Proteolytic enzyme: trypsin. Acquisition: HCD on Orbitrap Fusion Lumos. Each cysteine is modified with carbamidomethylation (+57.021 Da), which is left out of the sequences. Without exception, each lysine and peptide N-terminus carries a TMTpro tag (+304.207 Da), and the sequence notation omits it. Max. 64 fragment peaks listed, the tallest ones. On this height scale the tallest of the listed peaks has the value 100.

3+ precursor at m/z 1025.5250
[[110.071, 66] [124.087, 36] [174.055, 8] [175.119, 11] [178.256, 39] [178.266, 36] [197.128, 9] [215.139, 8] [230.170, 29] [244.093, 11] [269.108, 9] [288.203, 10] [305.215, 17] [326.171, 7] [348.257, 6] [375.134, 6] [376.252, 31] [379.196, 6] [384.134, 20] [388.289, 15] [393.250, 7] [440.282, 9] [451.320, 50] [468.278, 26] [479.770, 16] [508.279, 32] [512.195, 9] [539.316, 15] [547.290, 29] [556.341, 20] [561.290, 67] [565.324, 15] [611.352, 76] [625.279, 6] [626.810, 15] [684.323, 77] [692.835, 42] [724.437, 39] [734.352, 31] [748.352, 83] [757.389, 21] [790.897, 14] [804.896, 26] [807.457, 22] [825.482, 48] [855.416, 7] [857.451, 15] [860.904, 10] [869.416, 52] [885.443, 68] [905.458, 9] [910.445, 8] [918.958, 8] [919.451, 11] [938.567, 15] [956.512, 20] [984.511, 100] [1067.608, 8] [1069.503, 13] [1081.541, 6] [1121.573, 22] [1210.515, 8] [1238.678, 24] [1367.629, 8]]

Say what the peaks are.
984.511 b5; 748.352 b9^2; 684.323 b8^2; 611.352 y2; 885.443 b4; 561.290 b6^2; 110.071 imm H; 869.416 b11^2; 451.320 y1; 825.482 y4; 724.437 y3; 376.252 b1; 804.896 b10^2; 1238.678 y8; 1121.573 b6; 757.389 b3; 956.512 a5; 384.134 int. HMD; 305.215 cleaved tag; 626.810 b7^2; 539.316 b2; 938.567 y5; 857.451 a4; 244.093 int. DQ; 860.904 b11-17^2; 197.128 int. LT-18; 269.108 int. HM; 512.195 int. HMDQ; 1067.608 y6; 1367.629 b8; 918.958 b12^2; 215.139 int. LT; 910.445 b12-17^2; 375.134 int. MDQ; 348.257 a1

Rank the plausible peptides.
AYW(diox)QVHMDQLEVGNELTLCK
How sure: 90%
Next best: n/a

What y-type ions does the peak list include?
y1, y2, y3, y4, y5, y6 and y8.